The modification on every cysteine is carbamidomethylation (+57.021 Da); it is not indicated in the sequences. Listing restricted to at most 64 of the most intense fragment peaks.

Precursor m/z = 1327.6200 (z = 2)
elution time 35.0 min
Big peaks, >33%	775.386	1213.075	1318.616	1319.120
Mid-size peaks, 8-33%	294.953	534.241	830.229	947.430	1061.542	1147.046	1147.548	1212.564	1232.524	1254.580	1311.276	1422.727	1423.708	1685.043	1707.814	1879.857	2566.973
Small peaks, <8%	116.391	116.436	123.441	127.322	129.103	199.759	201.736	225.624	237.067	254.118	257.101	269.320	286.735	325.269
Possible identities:
1. TEMGNKNEVNDKFSIGDLQEEEK 0.90
Modified residues: none | Chemical formula: C110H176N30O44S | Share of listed intensity explained: 67% | Measured neutral mass: 2653.225 Da | Stretches of unproven order: T1-E2, G4-D11, K12-F13, S14-I15, G16-D17, L18-Q19
Ion assignments: y4+ (534.24); y6+ +LQ (775.39); y8+ +GD (947.43); y10+ +SI (1147.55); y12+ +KF (1422.73); y20++ (1147.05); y21++ +M (1212.56); b11+ (1232.52); b15+ (1707.81); b17+ +GD (1879.86); b22++ (1254.58); y1-H2O+ (129.10); precursor-H2O++ (1318.62); precursor-NH3++ (1319.12)

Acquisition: Species sampled: Homo sapiens. Peptides were generated by digestion with trypsin. Tandem mass spectra were obtained by HCD.